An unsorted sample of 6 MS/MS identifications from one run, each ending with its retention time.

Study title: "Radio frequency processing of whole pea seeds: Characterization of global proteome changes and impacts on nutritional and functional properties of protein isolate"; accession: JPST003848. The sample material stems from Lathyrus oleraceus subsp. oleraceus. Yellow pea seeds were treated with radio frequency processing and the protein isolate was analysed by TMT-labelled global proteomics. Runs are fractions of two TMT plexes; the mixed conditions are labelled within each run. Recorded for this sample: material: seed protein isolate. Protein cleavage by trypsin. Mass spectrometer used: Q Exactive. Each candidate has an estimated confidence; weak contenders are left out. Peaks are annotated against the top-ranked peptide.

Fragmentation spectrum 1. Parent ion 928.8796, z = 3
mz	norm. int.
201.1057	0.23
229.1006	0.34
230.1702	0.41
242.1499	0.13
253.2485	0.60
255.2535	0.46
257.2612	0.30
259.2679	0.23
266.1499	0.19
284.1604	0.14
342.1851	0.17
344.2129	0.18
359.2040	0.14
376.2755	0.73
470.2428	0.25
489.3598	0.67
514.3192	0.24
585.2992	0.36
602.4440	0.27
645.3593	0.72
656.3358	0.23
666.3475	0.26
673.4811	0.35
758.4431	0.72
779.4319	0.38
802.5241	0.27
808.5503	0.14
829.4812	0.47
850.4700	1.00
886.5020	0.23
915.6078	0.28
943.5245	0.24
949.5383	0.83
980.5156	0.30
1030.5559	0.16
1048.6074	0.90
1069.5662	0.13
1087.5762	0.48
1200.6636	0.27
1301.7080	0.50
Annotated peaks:
201.11 int(PM-28)
229.10 int(PM)
230.17 tag ion
242.15 int(LQ)
342.19 int(PML)
344.21 b1
376.28 y1
470.24 int(PMLQ)
489.36 y2
514.32 b3
602.44 y3
645.36 b4
673.48 y4
758.44 b5
802.52 y5
829.48 b6
886.50 b7
915.61 y6
943.52 b8
1030.56 b9
1069.57 b10-18
1087.58 b10
1200.66 b11
1301.71 b12
Likeliest peptide: [TMT6plex]-NIGMIAGGSGITPMLQVIEAILK[TMT6plex]
Estimated probability: 99%
Elution time: 111.7 minutes

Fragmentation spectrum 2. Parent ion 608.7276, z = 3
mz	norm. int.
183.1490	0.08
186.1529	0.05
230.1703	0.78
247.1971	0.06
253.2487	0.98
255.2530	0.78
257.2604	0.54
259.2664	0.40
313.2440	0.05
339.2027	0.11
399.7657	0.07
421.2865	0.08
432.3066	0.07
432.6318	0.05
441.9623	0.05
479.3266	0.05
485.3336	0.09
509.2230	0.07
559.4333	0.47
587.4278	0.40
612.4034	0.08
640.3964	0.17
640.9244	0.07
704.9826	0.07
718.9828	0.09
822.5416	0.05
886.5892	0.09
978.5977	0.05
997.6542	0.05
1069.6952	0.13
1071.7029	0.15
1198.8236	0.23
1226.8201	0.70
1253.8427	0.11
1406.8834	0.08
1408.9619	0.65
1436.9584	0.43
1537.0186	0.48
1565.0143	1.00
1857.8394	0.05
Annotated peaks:
230.17 tag ion
339.20 int(PIQ)
399.77 b3^2
559.43 a1
587.43 b1
640.40 int(PNAK[TMT6plex])
718.98 b7^2
1198.82 a5
1226.82 b5
1408.96 a7
1436.96 b7
1537.02 a8
1565.01 b8
Likeliest peptide: [TMT6plex]-K[TMT6plex]PNAK[TMT6plex]PIQIAG
Estimated probability: 90%
Elution time: 42.3 minutes

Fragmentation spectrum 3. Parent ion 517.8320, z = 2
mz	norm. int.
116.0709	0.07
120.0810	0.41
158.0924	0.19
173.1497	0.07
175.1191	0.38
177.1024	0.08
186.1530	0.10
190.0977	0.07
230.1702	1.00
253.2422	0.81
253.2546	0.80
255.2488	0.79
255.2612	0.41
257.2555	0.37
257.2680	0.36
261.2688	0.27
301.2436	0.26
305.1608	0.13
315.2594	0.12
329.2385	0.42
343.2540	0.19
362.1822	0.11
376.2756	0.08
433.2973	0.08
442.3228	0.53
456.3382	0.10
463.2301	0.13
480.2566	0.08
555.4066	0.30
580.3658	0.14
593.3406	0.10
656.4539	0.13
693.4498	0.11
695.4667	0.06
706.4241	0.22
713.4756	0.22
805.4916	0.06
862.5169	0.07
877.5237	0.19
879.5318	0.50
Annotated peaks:
120.08 immonium F
158.09 y1-17
175.12 y1
230.17 tag ion
301.24 a1
305.16 y2-17
329.24 b1
362.18 y3-17
442.32 b2
463.23 y4-17
480.26 y4
555.41 b3
593.34 y5
656.45 b4
695.47 b5-18
706.42 y6
713.48 b5
Likeliest peptide: [TMT6plex]-VLLTGFR
Estimated probability: 99%
Elution time: 55.7 minutes

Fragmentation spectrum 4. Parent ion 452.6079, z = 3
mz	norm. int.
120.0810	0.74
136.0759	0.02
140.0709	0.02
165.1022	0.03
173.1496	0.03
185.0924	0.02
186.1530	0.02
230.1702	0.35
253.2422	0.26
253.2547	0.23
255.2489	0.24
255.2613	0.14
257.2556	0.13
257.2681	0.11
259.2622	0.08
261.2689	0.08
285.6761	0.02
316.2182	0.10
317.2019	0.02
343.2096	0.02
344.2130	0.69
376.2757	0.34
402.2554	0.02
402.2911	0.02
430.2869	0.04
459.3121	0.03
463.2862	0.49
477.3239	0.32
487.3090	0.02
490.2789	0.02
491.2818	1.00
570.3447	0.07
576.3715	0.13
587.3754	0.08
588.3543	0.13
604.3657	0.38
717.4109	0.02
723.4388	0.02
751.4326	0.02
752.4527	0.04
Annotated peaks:
120.08 immonium F
230.17 tag ion
316.22 a1
344.21 b1
376.28 y1
459.31 y2-18
463.29 a2
477.32 y2
491.28 b2
576.37 a3
587.38 y3-18
588.35 y3-17
604.37 b3
723.44 a4
751.43 b4
752.45 y4
Likeliest peptide: [TMT6plex]-NFLFQTK[TMT6plex]
Estimated probability: 99%
Elution time: 56.6 minutes

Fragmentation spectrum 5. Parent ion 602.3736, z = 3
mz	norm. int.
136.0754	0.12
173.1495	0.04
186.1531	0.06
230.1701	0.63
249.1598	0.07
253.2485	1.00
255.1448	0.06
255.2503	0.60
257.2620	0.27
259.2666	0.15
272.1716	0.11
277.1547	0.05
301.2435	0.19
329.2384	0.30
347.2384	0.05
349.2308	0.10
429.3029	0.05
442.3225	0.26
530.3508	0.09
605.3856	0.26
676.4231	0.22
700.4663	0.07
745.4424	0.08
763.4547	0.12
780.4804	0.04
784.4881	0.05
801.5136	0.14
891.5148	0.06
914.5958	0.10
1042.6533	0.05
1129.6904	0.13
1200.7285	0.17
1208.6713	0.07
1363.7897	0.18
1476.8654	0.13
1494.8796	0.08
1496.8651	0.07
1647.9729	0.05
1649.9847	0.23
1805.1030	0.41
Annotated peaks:
136.08 immonium Y
230.17 tag ion
249.16 int(IY-28)
255.14 y2-17
272.17 y2
277.15 int(IY)
301.24 a1
329.24 b1
429.30 int(AK[TMT6plex])
442.32 b2
530.35 int(TAK[TMT6plex])
605.39 b3
676.42 b4
700.47 y4
745.44 b5-18
763.45 b5
784.49 y5-17
801.51 y5
891.51 b6
914.60 y6
1042.65 y7
1129.69 y8
1200.73 y9
1363.79 y10
1476.87 y11
1805.10 precursor
Likeliest peptide: [TMT6plex]-VIYASQLTAK[TMT6plex]PR
Estimated probability: 99%
Elution time: 46.9 minutes

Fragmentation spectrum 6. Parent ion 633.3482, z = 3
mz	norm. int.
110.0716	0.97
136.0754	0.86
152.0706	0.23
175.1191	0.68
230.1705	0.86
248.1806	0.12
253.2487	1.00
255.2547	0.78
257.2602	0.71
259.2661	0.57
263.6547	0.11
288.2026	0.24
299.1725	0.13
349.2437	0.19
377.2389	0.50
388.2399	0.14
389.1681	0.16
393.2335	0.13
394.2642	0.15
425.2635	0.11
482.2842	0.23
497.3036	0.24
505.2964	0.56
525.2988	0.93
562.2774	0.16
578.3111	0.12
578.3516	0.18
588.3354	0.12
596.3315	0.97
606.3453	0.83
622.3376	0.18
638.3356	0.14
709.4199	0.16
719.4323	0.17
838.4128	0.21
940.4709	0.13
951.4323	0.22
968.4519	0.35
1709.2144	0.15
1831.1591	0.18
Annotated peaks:
110.07 immonium H
136.08 immonium Y
175.12 y1
230.17 tag ion
388.24 b2
497.30 a3
525.30 b3
562.28 y5
578.35 b9-18^2
596.33 b4
709.42 b5
Likeliest peptide: [TMT6plex]-TGHALLHTLYGQAMR
Estimated probability: 99%
Elution time: 42.4 minutes